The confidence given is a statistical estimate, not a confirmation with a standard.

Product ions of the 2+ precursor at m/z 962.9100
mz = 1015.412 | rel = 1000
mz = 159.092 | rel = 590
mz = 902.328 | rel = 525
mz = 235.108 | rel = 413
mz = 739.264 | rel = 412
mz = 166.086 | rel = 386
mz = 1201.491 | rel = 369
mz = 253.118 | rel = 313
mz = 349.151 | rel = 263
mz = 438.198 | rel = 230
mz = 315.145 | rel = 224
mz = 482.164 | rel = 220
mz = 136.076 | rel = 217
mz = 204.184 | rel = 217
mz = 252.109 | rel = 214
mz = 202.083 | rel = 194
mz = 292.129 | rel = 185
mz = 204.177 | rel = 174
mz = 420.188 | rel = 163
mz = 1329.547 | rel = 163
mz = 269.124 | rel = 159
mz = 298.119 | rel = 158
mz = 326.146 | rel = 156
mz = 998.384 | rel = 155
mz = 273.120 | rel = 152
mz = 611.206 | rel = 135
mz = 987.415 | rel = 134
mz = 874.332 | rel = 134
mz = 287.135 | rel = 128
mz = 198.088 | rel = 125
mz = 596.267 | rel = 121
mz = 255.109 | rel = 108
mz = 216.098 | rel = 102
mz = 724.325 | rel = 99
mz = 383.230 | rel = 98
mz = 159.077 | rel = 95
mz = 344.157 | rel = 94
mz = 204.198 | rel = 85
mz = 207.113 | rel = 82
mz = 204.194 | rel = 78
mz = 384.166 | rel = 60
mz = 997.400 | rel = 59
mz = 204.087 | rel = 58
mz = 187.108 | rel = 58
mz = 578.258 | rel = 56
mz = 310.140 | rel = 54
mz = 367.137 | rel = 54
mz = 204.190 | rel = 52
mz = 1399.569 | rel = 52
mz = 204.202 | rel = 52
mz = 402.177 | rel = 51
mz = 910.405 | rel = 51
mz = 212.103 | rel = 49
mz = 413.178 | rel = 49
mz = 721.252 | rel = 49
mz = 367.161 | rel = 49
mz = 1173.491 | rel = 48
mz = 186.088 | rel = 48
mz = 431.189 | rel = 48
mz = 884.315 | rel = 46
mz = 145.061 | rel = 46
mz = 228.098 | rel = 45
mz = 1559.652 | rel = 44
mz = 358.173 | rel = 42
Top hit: HNDDEQYLWQSAAGGSF (high, 99%)
Modified residues: none; Molecular formula: C84H113N23O30; Calculated mass: 1923.8024 Da; Explained intensity: 83%; Cleavages seen: 14 of 16; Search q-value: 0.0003; Observed mass: 1923.805 Da; Termini: one end was not made by the enzyme; Residues the ladder does not order: H1-N2, S11-A12
Fragment ions: 136.08 = imm(Y) | 145.06 = internal GS | 159.08 = internal SA | 159.09 = imm(W) | 166.09 = y1+ | 186.09 = internal AGG | 198.09 = internal QS-H2O | 202.08 = internal GGS | 216.10 = internal QS | 235.11 = y2-H2O+ | 252.11 = b2+ | 253.12 = y2+ | 269.12 = internal QSA-H2O | 273.12 = internal AGGS | 287.14 = internal QSA | 292.13 = y3-H2O+ | 310.14 = y3+ | 315.15 = internal WQ | 349.15 = y4-H2O+ | 358.17 = internal QSAA | 367.14 = b3+ | 367.16 = y4+ | 384.17 = internal WQS-H2O | 402.18 = internal WQS | 420.19 = y5-H2O+ | 438.20 = y5+ | 482.16 = b4+ | 578.26 = y7-H2O+ | 596.27 = y7+ | 611.21 = b5+ | 721.25 = b6-H2O+ | 724.33 = y8+ | 739.26 = b6+ | 874.33 = a7+ | 884.32 = b7-H2O+ | 902.33 = b7+ | 910.41 = y9+ | 987.42 = a8+ | 997.40 = b8-H2O+ | 998.38 = b8-NH3+ | 1015.41 = b8+ | 1173.49 = a9+ | 1201.49 = b9+ | 1329.55 = b10+

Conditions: The proteins were cleaved with trypsin. MS/MS acquired on Q Exactive.